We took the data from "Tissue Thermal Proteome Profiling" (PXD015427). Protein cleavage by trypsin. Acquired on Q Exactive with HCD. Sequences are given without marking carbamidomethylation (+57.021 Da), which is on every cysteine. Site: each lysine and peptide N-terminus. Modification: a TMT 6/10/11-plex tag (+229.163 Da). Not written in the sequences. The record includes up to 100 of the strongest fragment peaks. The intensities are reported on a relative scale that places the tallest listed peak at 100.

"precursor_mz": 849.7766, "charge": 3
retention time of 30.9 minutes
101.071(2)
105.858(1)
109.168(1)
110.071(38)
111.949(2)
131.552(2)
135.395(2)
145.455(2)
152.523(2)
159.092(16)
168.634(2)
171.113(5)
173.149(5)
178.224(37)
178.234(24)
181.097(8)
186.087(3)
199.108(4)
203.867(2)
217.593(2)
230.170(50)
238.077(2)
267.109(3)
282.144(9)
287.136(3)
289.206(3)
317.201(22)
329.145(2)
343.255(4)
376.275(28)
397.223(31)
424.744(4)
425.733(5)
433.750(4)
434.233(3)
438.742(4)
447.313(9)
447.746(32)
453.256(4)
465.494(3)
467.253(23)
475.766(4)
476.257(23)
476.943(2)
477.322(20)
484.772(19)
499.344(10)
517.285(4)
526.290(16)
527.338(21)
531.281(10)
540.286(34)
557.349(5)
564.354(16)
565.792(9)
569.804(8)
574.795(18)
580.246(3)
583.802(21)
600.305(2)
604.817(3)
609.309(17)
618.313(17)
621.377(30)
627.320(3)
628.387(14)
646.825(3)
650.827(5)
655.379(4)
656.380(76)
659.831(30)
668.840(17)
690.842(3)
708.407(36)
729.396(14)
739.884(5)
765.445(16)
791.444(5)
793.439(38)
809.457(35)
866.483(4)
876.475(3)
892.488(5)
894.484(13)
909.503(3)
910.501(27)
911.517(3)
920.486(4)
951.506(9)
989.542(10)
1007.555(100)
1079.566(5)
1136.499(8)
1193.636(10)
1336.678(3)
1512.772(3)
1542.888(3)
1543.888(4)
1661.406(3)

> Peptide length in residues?
The peptide is 20 residues long.

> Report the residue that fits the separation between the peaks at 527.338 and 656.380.
The gap comes to 129.042. The residue that fits is glutamate (E), residue mass 129.043.

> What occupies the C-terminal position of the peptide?
It is lysine (K).

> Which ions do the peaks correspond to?
y1+ = 376.275, y2+ = 477.322, y3+ = 564.354, y4+ = 621.377, y5+ = 708.407, y6+ = 809.457, y7+ = 910.501, y8+ = 1007.555, y9+ = 1193.636, b1+ = 317.201, b3+ = 527.338, b4+ = 656.380, b5+ = 793.439, b5++ = 397.223, b6+ = 894.484, b6++ = 447.746, b7+ = 951.506, b7++ = 476.257, b8+ = 1079.566, b8++ = 540.286, b9++ = 583.802, b10++ = 627.320, y6-H2O+ = 791.444, y7-H2O+ = 892.488, y8-H2O+ = 989.542, b6-H2O+ = 876.475, b6-H2O++ = 438.742, b7-H2O++ = 467.253, b8-H2O++ = 531.281, b9-H2O++ = 574.795, b10-H2O++ = 618.313, b11-H2O++ = 668.840, a1+ = 289.206, a3+ = 499.344, a4+ = 628.387, a5+ = 765.445, internal PT-CO = 171.113, internal PT-H2O = 181.097, internal GQ = 186.087, internal PT = 199.108, internal EH = 267.109, internal TGQ = 287.136, imm. Q = 101.071, imm. H = 110.071, imm. W = 159.092, tag ion = 230.170

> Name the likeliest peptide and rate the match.
SPIEHTGQSSTWPTTSGSTK
Match confidence: 0.99